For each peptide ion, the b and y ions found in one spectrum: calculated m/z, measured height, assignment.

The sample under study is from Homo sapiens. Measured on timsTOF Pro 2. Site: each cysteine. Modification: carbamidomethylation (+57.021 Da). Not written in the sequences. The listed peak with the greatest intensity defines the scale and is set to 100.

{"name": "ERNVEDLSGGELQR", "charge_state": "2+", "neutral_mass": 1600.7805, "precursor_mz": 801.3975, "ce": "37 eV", "mass_to_charge": [286.1510,499.2623,628.3049,659.3471,743.3318,859.4632,1000.4694,1427.6761], "int": [100,41,32,33,27,19,25,45], "annotation": ["b(2)+","b(4)+","b(5)+","y(6)+","b(6)+","y(8)+","b(9)+","b(13)+"]}

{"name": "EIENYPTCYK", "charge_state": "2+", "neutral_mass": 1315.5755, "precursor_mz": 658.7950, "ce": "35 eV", "mass_to_charge": [571.2545,668.3073,831.3705,945.4135,1074.4561], "int": [47,48,43,100,62], "annotation": ["y(4)+","y(5)+","y(6)+","y(7)+","y(8)+"]}

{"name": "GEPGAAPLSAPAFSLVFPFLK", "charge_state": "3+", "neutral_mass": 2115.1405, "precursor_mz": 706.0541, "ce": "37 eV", "mass_to_charge": [407.2653,483.2198,504.3181,580.2726,633.3683,651.3865,668.8868,693.3566,750.4549,851.4258,863.5389,950.5710,1019.5156,1097.6394,1265.7292], "int": [71,96,81,27,86,25,47,79,82,72,82,100,33,44,56], "annotation": ["y(3)+","b(6)+","y(4)+","b(7)+","y(11)++","y(5)+","y(12)++","b(8)+","y(6)+","b(10)+","y(7)+","y(8)+","b(12)+","y(9)+","y(11)+"]}

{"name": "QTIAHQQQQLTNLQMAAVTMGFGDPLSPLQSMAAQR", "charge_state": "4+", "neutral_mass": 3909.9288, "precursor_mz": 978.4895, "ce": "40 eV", "mass_to_charge": [374.2146,445.2518,501.2635,544.7795,551.2936,576.2922,639.3335,649.8479,663.3243,696.3549,707.3614,735.8721,791.3829,807.4108,882.4465,904.4669,917.9651,935.4694,953.4836,953.9611,1001.5197,1003.0178,1003.4954,1039.0139,1053.5416,1063.5280,1088.5518,1176.6119,1260.6240,1277.6597,1298.6885,1307.1311,1413.7155,1470.7369,1504.7866], "int": [79,71,59,40,52,24,47,56,55,25,29,78,55,29,52,55,43,18,38,26,100,38,31,17,38,17,56,18,32,7,15,68,8,20,8], "annotation": ["y(3)+","y(4)+","y(9)++","y(10)++","b(5)+","y(5)+","b(11)++","y(12)++","y(6)+","b(12)++","y(13)++","y(14)++","y(7)+","b(7)+","b(15)++","y(8)+","b(16)++","b(8)+","b(17)++","y(18)++","y(9)+","b(18)++","y(19)++","y(20)++","b(19)++","b(9)+","y(10)+","b(10)+","y(24)++","b(11)+","y(12)+","b(24)++","y(13)+","y(14)+","b(13)+"]}

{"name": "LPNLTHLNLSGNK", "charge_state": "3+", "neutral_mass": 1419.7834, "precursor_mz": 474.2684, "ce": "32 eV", "mass_to_charge": [261.1557,318.1772,325.1870,338.6925,405.2092,438.2711,441.7432,492.2671,518.2933,605.8306,632.3362,676.3777,745.4203,882.4792,903.5047,983.5269,1096.6110,1210.6538], "int": [100,53,93,46,44,6,58,48,51,64,27,64,62,36,15,54,21,22], "annotation": ["y(2)+","y(3)+","b(3)+","b(6)++","y(4)+","b(4)+","y(8)++","y(9)++","y(5)+","y(11)++","y(6)+","b(6)+","y(7)+","y(8)+","b(8)+","y(9)+","y(10)+","y(11)+"]}